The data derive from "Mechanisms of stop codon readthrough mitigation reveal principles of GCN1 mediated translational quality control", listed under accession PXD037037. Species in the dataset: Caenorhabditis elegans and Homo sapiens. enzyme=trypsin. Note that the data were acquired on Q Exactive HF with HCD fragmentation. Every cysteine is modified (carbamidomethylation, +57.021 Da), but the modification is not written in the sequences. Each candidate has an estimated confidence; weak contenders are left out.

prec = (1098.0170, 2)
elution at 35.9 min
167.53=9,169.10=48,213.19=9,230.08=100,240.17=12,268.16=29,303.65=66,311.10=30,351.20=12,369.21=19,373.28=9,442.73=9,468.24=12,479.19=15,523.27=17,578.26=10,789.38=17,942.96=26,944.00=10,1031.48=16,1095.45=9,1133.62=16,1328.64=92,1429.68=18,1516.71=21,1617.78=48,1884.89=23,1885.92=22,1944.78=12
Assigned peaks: 523.27 [y5] | 789.38 [y7] | 1328.64 [y12] | 1429.68 [y13] | 1516.71 [y14] | 942.96 [y18++] | 311.10 [b2] | 479.19 [b4] | 578.26 [b5] | 169.10 [PA internal] | 268.16 [PAV internal]
Top candidate: YM(+15.99)PAVTSTPTVNQHETSTSK - 90%
Molecular formula: C92H147N25O35S; Calculated monoisotopic mass: 2194.0212 Da; Precursor mass error: -0.8 ppm; Cleavages seen: 8 of 19; Protein match: Pericentriolar material 1 protein (PCM1, Q15154); Residues: 788-807; Species: Homo sapiens; Neutral mass: 2194.019 Da; Order taken from the database: Y1-M2, P3-A4, P9-Q13, H14-E15, T16-K20